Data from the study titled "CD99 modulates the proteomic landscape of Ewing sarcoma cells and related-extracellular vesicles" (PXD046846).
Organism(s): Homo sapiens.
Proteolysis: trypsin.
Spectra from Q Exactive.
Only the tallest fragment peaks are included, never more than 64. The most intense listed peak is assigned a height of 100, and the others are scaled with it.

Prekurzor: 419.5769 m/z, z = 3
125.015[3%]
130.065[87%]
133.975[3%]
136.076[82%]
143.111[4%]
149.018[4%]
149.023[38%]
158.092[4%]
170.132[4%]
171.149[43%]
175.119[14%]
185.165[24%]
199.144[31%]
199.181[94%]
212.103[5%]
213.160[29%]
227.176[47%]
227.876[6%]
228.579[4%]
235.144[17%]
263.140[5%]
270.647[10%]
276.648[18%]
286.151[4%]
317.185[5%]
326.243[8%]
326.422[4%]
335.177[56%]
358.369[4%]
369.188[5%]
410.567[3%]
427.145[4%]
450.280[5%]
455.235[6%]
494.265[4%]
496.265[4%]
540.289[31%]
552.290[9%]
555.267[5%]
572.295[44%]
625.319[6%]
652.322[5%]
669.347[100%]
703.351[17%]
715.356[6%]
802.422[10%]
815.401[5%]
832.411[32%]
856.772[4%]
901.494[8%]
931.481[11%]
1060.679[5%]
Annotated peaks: y1 at 175.12, y4 at 572.30, y5 at 669.35, y5^2 at 335.18, y6 at 832.41, y7 at 931.48, b2 at 227.18, b3 at 326.24, y1-NH3 at 158.09, y2-NH3 at 286.15, y3-NH3 at 369.19, y4-NH3 at 555.27, y5-NH3 at 652.32, a2 at 199.18, int. VV-CO at 171.15, int. LV-CO at 185.17, int. VV at 199.14, int. T[Dehydrated]Q at 212.10, int. LV at 213.16, int. VY-CO at 235.14, int. VY at 263.14, Y immonium at 136.08
Likeliest peptide: LLVVYPWT[Dehydrated]QR
Confidence in the match: 90%
Close rivals: none found
Molecular formula: C62H93N15O13
Calculated mass: 1255.7077 Da
Mass error: +0.9 ppm
Matched intensity: 68%
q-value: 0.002